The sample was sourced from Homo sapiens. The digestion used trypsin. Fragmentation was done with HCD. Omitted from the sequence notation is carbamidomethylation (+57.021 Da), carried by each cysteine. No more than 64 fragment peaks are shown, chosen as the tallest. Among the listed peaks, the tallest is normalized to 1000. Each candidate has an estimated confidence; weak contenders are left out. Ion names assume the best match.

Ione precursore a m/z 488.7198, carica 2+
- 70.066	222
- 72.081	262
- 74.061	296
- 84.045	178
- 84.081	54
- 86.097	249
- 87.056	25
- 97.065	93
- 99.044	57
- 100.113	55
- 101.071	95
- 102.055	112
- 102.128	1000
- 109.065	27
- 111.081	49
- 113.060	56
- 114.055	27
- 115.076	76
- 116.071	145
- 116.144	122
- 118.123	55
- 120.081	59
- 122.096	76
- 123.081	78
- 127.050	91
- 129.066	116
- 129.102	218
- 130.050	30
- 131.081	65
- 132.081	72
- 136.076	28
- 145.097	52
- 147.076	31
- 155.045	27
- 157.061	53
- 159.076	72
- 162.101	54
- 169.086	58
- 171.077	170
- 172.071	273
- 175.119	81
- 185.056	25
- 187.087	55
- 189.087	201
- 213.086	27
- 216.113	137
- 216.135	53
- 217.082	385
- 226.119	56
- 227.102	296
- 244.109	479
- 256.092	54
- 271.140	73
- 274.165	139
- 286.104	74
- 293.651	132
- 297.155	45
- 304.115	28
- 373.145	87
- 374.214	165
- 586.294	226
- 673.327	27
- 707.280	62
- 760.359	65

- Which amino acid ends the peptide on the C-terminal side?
  Arginine, R.

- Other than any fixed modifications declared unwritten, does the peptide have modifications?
  Yes, deamidation on N6.

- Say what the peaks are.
  imm. P (70.066) | a1 (74.061) | imm. Q-NH3 (84.045) | imm. Q (101.071) | y1 (175.119) | a2 (189.087) | b2 (217.082) | b3-H2O (286.104) | y5++ (293.651) | b3 (304.115) | y3 (374.214) | y5 (586.294) | y6 (673.327) | y7 (760.359)

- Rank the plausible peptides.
  TDSSPN[+0.9840]QAR
Assignment confidence: 0.95

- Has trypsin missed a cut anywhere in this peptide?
  None were missed.